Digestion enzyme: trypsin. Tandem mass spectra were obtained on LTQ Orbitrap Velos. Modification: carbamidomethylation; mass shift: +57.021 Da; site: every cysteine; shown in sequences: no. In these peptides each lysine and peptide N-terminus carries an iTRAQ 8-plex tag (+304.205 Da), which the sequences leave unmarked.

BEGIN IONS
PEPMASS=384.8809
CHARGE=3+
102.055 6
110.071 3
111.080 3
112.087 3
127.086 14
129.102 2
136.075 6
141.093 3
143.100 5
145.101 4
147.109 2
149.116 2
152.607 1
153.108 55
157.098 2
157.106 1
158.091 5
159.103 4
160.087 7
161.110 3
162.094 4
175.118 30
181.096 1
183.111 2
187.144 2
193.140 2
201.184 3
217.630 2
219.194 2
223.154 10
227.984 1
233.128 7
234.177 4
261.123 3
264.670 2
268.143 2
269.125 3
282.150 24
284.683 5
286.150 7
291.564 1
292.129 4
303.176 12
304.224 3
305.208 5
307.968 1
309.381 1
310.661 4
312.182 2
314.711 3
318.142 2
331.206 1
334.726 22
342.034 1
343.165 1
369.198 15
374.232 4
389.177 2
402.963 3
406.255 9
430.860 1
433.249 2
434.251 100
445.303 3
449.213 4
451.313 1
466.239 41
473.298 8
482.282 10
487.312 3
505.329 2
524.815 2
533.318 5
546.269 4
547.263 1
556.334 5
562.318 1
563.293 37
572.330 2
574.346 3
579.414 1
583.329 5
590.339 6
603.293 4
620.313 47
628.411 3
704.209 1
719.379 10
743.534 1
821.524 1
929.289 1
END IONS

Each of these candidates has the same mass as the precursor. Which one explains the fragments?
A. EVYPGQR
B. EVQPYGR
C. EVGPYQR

(C)

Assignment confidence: 0.99
Peak annotations: 175.118 y(1) | 303.176 y(2) | 466.239 y(3) | 563.293 y(4) | 282.150 y(4)²⁺ | 620.313 y(5) | 310.661 y(5)²⁺ | 719.379 y(6) | 434.251 b(1) | 533.318 b(2) | 590.339 b(3) | 157.106 y(1)-H2O | 158.091 y(1)-NH3 | 286.150 y(2)-NH3 | 449.213 y(3)-NH3 | 546.269 y(4)-NH3 | 603.293 y(5)-NH3 | 572.330 b(3)-H2O | 406.255 a(1) | 505.329 a(2) | 129.102 internal VG-CO | 157.098 internal VG | 233.128 internal PY-CO | 261.123 internal PY | 292.129 internal YQ | 318.142 internal GPY | 389.177 internal PYQ | 102.055 imm E | 112.087 imm R-NH3 | 136.075 imm Y